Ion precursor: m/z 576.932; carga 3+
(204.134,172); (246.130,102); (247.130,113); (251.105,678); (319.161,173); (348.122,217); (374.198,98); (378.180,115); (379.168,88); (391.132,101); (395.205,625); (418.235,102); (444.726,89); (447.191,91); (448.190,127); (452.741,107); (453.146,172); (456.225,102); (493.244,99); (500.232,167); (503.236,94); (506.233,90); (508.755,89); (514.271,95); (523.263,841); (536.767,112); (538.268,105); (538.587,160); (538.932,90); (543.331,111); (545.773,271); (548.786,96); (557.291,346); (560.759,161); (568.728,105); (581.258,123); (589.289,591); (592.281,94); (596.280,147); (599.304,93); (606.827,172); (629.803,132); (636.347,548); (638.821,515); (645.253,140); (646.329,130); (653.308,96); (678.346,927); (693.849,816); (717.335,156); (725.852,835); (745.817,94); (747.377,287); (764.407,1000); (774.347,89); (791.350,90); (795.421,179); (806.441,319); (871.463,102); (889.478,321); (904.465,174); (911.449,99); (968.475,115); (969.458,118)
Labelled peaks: y2 +GK (204.13) | y3 +D (319.16) | y4 +V (418.24) | y6 +PY (678.35) | y7 +K (806.44) | y9++ +HM[+15.9949] (545.77) | y10++ +S (589.29) | y11++ +V (638.82) | y12++ +C[+71.0371] (725.85) | y13+++ +Y (538.59) | b3 +DYC[+71.0371] (453.15) | y7-NH3++ (395.21) | y8-CH4SO (889.48) | y9-H2O++ (536.77) | y10-CH4SO++ (557.29) | y11-CH4SO++ (606.83) | y12-CH4SO++ (693.85) | y12-NH3++ (717.34) | a2 (251.11) | int(SHM[+15.9949]K) (500.23)
Candidate: DYC[+71.0371]VSHM[+15.9949]KPYVDGK
Match confidence: good, 95%
PTMs: propionamide on C3 and oxidation on M7
Molecular formula: C75H113N19O24S2
Monoisotopic mass: 1727.7647 Da
Cleavages seen: 10 of 13
Protein match: Spectrin alpha chain, non-erythrocytic 1 (SPTAN1, Q13813)
Residues: 2439-2452
Organism: Homo sapiens
Observed mass: 1727.774 Da
Termini: one end was not made by the enzyme
Order taken from the database: H6-M7, P9-Y10, G13-K14

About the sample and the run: This sample is of Homo sapiens origin. Conditions of this sample: material: cerebral cortex; clinical group: Alzheimer disease; extract: sarkosyl-insoluble fraction. Cleaved with trypsin. Measured on timsTOF Pro.